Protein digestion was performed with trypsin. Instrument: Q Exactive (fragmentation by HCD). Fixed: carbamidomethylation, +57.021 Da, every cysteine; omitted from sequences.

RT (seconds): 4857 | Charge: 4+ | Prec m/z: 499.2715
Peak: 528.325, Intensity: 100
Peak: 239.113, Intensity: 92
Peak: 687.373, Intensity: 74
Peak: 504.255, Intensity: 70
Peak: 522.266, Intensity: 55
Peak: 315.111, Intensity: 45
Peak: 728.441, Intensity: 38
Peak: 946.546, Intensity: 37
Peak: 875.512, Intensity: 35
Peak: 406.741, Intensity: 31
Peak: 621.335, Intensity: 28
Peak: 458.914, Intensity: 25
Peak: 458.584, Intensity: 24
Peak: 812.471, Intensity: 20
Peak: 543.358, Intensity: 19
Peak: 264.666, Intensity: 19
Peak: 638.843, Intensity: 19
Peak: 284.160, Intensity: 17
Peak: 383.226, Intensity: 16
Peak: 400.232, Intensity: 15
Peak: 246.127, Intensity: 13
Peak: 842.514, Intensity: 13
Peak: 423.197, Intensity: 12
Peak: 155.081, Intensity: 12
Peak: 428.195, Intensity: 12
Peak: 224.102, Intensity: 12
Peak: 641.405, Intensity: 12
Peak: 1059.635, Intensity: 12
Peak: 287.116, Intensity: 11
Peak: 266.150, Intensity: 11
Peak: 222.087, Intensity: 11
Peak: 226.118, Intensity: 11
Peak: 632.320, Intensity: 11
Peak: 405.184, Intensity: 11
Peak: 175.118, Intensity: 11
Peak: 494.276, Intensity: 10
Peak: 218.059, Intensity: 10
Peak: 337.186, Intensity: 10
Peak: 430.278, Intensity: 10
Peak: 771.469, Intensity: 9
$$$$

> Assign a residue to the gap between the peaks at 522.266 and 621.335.
The difference is 99.069, which corresponds to valine (V), residue mass 99.068.

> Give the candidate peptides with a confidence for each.
THPSVVPGCIAFSLPQRK (confident, 99%)

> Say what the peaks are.
155.081 -> internal PG, 218.059 -> internal GC, 226.118 -> internal PQ, 239.113 -> b(2), 264.666 -> y(4)²⁺, 266.150 -> internal PSV-H2O, 284.160 -> internal PSV, 315.111 -> internal PGC, 383.226 -> internal PSVV, 405.184 -> b(4)-H2O, 423.197 -> b(4), 428.195 -> internal PGCI, 458.584 -> y(12)³⁺, 458.914 -> y(12)³⁺ M+1, 494.276 -> a(5), 504.255 -> b(5)-H2O, 522.266 -> b(5), 528.325 -> y(4), 621.335 -> b(6), 638.843 -> y(11)²⁺, 641.405 -> y(5), 687.373 -> y(12)²⁺, 728.441 -> y(6), 875.512 -> y(7), 946.546 -> y(8), 1059.635 -> y(9)

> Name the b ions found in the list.
b2, b4, b5 and b6.

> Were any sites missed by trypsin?
Number missed: 1, directly after R17.